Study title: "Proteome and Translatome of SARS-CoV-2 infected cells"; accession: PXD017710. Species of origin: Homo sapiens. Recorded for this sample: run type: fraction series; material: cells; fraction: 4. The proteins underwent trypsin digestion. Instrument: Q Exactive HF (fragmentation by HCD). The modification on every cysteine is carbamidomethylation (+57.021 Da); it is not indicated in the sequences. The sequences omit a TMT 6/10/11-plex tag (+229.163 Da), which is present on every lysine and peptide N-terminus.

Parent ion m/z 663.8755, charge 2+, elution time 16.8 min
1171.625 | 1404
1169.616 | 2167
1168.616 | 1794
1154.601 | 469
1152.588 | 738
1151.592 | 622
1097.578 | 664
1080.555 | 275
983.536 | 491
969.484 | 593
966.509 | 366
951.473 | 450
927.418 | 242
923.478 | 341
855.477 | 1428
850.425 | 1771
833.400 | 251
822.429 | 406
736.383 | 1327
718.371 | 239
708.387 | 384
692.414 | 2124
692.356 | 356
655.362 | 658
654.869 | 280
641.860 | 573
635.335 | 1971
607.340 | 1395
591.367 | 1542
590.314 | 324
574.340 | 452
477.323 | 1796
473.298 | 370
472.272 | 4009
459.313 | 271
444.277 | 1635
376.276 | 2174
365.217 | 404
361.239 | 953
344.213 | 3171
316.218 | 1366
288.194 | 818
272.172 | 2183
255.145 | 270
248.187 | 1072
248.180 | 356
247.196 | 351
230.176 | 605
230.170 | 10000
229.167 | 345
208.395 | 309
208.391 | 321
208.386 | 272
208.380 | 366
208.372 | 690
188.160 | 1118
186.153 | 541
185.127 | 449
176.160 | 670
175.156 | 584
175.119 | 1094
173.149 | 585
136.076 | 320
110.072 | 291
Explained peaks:
376.276 y1
477.323 y2
591.367 y3
692.414 y4
855.477 y5
983.536 y6
344.213 b1
472.272 b2
635.335 b3
736.383 b4
850.425 b5
951.473 b6
459.313 y2-H2O
574.340 y3-NH3
966.509 y6-NH3
718.371 b4-H2O
833.400 b5-NH3
316.218 a1
444.277 a2
607.340 a3
708.387 a4
822.429 a5
923.478 a6
654.869 precursor-H2O^2
655.362 precursor-NH3^2
136.076 immonium Y
230.170 tag ion
Best candidate: NQYTNTK (confident)
Mods: only the fixed ones; Error: +1.5 ppm; Explained intensity: 62%; Backbone bonds with an ion: 6 of 6; Species: Homo sapiens; Measured neutral mass: 1325.736 Da